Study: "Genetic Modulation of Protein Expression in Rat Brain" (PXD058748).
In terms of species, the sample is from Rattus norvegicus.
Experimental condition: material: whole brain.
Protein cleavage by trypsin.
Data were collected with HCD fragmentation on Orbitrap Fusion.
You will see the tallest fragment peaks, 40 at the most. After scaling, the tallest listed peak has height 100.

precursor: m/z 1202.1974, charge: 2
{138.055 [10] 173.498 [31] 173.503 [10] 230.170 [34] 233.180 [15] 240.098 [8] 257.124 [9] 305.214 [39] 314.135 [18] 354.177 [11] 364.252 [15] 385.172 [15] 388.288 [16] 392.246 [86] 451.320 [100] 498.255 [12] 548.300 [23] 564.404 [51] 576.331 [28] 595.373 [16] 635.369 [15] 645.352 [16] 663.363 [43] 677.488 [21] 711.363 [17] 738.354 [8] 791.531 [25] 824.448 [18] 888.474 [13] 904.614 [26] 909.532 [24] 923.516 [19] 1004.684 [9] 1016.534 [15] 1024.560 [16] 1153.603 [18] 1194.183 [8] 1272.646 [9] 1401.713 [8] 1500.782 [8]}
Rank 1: (tmtpro)-SPSSPQQQQQVLNILK(tmtpro), 0.99
Chemical formula: C93[13C]14H181N25[15N]4O32; Calculated mass: 2402.3779 Da; Matched intensity: 60%; Bonds covered: 11 of 15; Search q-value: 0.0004; Measured neutral mass: 2402.380 Da; Order not shown by the fragments: P2-S3, P5-Q6, Q10-V11
Matched peaks:
internal QQ: 257.124
whole tag: 305.214
internal PQQ: 354.177
a_1: 364.252
b_1: 392.246
y_1: 451.320
y_2: 564.404
b_3: 576.331
a_4: 635.369
b_4-H2O: 645.352
b_4: 663.363
y_3: 677.488
internal PQQQQQ: 738.354
y_4: 791.531
b_6: 888.474
y_5: 904.614
b_7: 1016.534
b_9: 1272.646